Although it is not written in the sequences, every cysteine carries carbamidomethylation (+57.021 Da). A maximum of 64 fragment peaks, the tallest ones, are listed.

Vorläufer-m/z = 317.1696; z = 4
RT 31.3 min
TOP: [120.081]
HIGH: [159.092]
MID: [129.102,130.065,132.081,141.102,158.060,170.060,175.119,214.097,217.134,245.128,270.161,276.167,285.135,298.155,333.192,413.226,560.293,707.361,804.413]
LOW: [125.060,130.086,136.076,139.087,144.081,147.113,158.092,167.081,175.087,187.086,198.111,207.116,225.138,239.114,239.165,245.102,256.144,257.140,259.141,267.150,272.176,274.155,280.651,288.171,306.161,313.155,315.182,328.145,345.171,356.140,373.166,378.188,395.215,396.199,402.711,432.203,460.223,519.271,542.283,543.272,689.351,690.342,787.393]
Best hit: FWKPFFHTR
P(correct): 99%
Formula: C65H84N16O11
Matched intensity: 64%
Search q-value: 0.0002
Protein: SAM50-like protein CG7639 (CG7639, Q9V784)
Protein positions: 155-163
Taxon: Drosophila melanogaster
Order taken from the database: F1-K3
Annotated peaks: imm F = 120.081; imm W = 159.092; y4 = 560.293; y5 = 707.361; internal-PF-CO = 217.134; y3 = 413.226; y1 = 175.119; y2 = 276.167; y6 = 804.413; internal-PF = 245.128; internal-FH = 285.135; y6²⁺ = 402.711; y3²⁺ = 207.116; y3-NH3 = 396.199; y4-H2O = 542.283; internal-FFH = 432.203; b5-NH3 = 689.351; internal-HT = 239.114; y4²⁺ = 280.651; y3-H2O = 395.215; y2-NH3 = 259.141; y3-H2O²⁺ = 198.111; y1-NH3 = 158.092; y6-NH3 = 787.393; internal-FH-CO = 257.140; y4-NH3 = 543.272; internal-WK = 315.182; a2 = 306.161

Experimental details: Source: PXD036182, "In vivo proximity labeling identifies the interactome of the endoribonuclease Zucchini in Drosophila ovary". Sampled organism(s): Drosophila melanogaster. Recorded for this sample: material: ovary; genotype: transgenic Zucchini-TurboID; treatment: bait: Zucchini-TurboID; extract: streptavidin-enriched biotinylated peptides. The digesting enzyme was trypsin. Spectra from Orbitrap Eclipse, fragmentation method HCD.